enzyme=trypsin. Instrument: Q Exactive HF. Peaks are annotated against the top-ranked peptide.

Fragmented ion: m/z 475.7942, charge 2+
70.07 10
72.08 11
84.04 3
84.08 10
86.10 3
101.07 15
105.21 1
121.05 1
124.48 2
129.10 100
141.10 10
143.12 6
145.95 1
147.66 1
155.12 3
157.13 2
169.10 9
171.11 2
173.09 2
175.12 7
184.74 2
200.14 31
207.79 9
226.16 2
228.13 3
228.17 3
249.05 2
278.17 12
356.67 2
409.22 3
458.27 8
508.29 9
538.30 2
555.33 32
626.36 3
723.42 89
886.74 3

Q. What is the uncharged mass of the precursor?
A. That works out to 949.574 Da: (m/z − 1.00728) × 2.

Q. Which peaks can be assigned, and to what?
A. {"70.07": "immonium P", "72.08": "immonium V", "84.08": "immonium K-NH3", "141.10": "int(PA-CO)", "169.10": "int(PA)", "175.12": "y(1)", "226.16": "int(KP)", "228.17": "b(2)", "278.17": "y(5)++", "458.27": "y(4)", "538.30": "y(5)-NH3", "555.33": "y(5)", "626.36": "y(6)", "723.42": "y(7)"}

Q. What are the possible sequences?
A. VKPAPPVSR, confident

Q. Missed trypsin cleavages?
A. None were missed.